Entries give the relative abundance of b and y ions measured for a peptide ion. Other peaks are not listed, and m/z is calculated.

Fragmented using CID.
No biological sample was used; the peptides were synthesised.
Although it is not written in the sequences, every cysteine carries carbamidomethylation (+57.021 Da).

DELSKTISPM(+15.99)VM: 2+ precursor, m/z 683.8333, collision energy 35
245.077 51 b2
249.127 12 y2
358.161 42 b3
394.213 2 b7^2
396.162 23 y3
437.729 4 b8^2
445.193 66 b4
486.256 8 b9^2
493.215 999 y4
505.256 8 y9^2
559.774 31 b10^2
561.799 97 y10^2
573.288 72 b5
580.247 911 y5
609.308 257 b11^2
626.320 146 y11^2
674.336 143 b6
693.331 22 y6
787.420 786 b7
794.379 108 y7
874.452 977 b8
922.474 73 y8
971.504 13 b9
1009.506 138 y9
1118.540 49 b10
1122.590 46 y10
1217.608 11 b11
1251.632 1 y11

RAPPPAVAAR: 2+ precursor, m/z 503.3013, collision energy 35
175.119 157 y1
228.146 190 b2
244.153 1 y5^2
246.156 12 y2
260.156 10 b5^2
292.679 40 y6^2
295.674 16 b6^2
317.193 23 y3
325.198 13 b3
341.206 127 y7^2
345.208 82 b7^2
380.727 92 b8^2
389.732 286 y8^2
416.245 30 b9^2
416.262 30 y4
422.251 13 b4
425.251 31 y9^2
487.299 22 y5
519.304 3 b5
584.352 89 y6
590.341 204 b6
681.404 108 y7
689.409 226 b7
760.446 194 b8
778.457 999 y8
831.484 326 b9
849.494 607 y9

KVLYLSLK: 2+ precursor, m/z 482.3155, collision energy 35
147.113 24 y1
228.171 54 b2
260.197 18 y2
312.192 1 y5^2
341.255 28 b3
347.229 56 y3
352.721 1 b6^2
368.734 6 y6^2
409.263 2 b7^2
418.268 6 y7^2
460.313 69 y4
504.318 18 b4
617.402 38 b5
623.376 205 y5
704.434 26 b6
736.460 999 y6
817.518 100 b7
835.529 933 y7

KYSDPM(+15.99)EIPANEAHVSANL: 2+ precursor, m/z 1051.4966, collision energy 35
292.166 1 b2
317.182 1 y3
379.198 10 b3
404.214 4 y4
494.225 375 b4
503.282 13 y5
513.254 1 y10^2
539.250 2 b9^2
591.277 2 b5
618.323 1 y12^2
640.341 68 y6
696.311 5 b12^2
711.378 59 y7
731.830 8 b13^2
738.313 19 b6
756.362 6 y14^2
800.359 161 b14^2
804.888 37 y15^2
840.421 43 y8
849.893 354 b15^2
862.401 19 y16^2
867.355 70 b7
893.409 94 b16^2
905.917 12 y17^2
928.928 148 b17^2
954.464 74 y9
980.439 753 b8
985.949 288 b18^2
987.449 72 y18^2
1025.501 30 y10
1077.492 13 b9
1122.554 999 y11
1148.529 30 b10
1235.638 103 y12
1262.572 27 b11
1364.680 23 y13
1391.615 67 b12
1462.652 104 b13
1511.716 5 y14
1599.711 52 b14
1608.769 491 y15
1698.779 16 b15
1723.796 14 y16
1785.811 1 b16
1810.828 12 y17
1856.848 1 b17
1973.891 3 y18

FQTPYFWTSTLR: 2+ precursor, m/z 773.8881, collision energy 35
276.134 206 b2
288.203 8 y2
377.182 168 b3
382.208 1 y6^2
389.251 15 y3
474.235 3 b4
476.283 54 y4
537.274 7 y8^2
577.330 121 y5
585.801 51 y9^2
636.325 322 y10^2
700.354 19 y11^2
763.410 94 y6
784.366 12 b6
910.478 85 y7
970.446 44 b7
1071.493 27 b8
1073.542 43 y8
1158.526 9 b9
1170.594 999 y9
1259.573 6 b10
1271.642 466 y10
1372.657 14 b11
1399.700 1 y11

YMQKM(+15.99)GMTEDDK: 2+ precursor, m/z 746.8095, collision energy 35
262.140 545 y2
295.111 122 b2
377.167 197 y3
378.164 29 b6^2
398.163 10 y7^2
423.170 236 b3
443.685 16 b7^2
506.209 131 y4
535.728 75 y9^2
551.265 125 b4
558.730 81 b9^2
599.758 374 y10^2
607.257 385 y5
616.243 79 b10^2
665.278 370 y11^2
673.757 129 b11^2
698.300 275 b5
738.297 911 y6
755.321 13 b6
795.319 751 y7
886.362 225 b7
942.354 825 y8
987.410 111 b8
1070.449 569 y9
1116.452 217 b9
1198.508 187 y10
1231.479 999 b10
1329.548 25 y11
1346.506 337 b11

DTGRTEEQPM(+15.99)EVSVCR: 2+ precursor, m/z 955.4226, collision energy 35
274.103 1 b3
335.150 15 y2
430.204 23 b4
434.218 10 y3
459.202 2 b8^2
497.228 3 y8^2
507.728 3 b9^2
521.250 50 y4
531.252 11 b5
561.258 1 y9^2
581.246 23 b10^2
620.318 156 y5
660.295 101 b6
690.300 1 y11^2
695.301 6 b12^2
738.817 5 b13^2
740.824 4 y12^2
749.361 26 y6
789.337 225 b7
818.875 14 y13^2
847.385 39 y14^2
868.367 14 b15^2
897.909 999 y15^2
917.396 131 b8
993.449 94 y8
1014.449 5 b9
1121.508 141 y9
1161.484 7 b10
1250.550 74 y10
1290.527 70 b11
1379.593 16 y11
1389.595 33 b12
1476.627 9 b13
1480.641 31 y12
1575.696 17 b14
1636.742 1 y13
1693.763 1 y14
1735.726 15 b15

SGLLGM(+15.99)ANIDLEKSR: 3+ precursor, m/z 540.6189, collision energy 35
175.119 3 y1
195.627 2 y3^2
258.145 234 b3
260.148 3 y4^2
262.151 5 y2
316.690 13 y5^2
371.229 114 b4
374.203 9 y6^2
390.246 11 y3
428.250 19 b5
430.745 8 y7^2
487.767 46 y8^2
519.289 52 y4
523.285 75 y9^2
575.286 10 b6
596.803 118 y10^2
625.314 999 y11^2
632.373 5 y5
646.323 19 b7
681.856 992 y12^2
723.369 6 b14^2
738.398 49 y13^2
747.400 8 y6
760.366 5 b8
766.909 6 y14^2
860.484 5 y7
873.450 3 b9
974.527 2 y8
988.477 5 b10
1045.564 2 y9
1101.561 3 b11
1230.604 1 b12

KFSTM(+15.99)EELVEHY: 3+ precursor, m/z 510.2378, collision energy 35
182.081 173 y1
182.105 173 b3^2
224.595 3 y3^2
274.129 108 y4^2
276.171 41 b2
306.147 50 b5^2
319.140 76 y2
330.671 194 y5^2
363.203 46 b3
370.668 139 b6^2
395.193 45 y6^2
435.189 602 b7^2
448.183 577 y3
459.714 90 y7^2
464.250 60 b4
491.731 999 b8^2
533.232 44 y8^2
541.265 349 b9^2
547.251 946 y4
583.755 36 y9^2
605.787 104 b10^2
611.286 160 b5
627.271 42 y10^2
660.335 625 y5
674.316 819 b11^2
700.806 76 y11^2
740.328 124 b6
789.378 73 y6
869.371 246 b7
918.420 54 y7
982.455 142 b8
1065.456 1 y8
1081.523 3 b9
1210.566 1 b10

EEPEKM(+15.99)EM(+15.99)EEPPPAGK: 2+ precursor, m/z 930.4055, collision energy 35
356.145 3 b3
372.224 42 y4
469.277 97 y5
485.188 5 b4
566.330 614 y6
583.223 7 b9^2
613.283 13 b5
624.268 20 y11^2
647.744 10 b10^2
688.315 85 y12^2
695.372 56 y7
696.271 42 b11^2
793.323 22 b13^2
801.363 938 y14^2
824.415 42 y8
857.353 200 b15^2
889.361 999 b7
971.450 40 y9
1036.396 149 b8
1100.493 62 y10
1165.439 47 b9
1247.528 83 y11
1294.481 297 b10
1375.623 13 y12
1391.534 13 b11
1488.587 9 b12
1504.666 1 y13
1601.719 4 y14
1656.677 9 b14
1713.698 3 b15

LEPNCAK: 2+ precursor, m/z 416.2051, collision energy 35
147.113 20 y1
218.150 5 y2
243.134 393 b2
295.142 116 y5^2
340.187 5 b3
359.663 16 y6^2
378.181 18 y3
454.230 6 b4
492.223 8 y4
589.276 999 y5
614.260 9 b5
685.297 22 b6
718.319 9 y6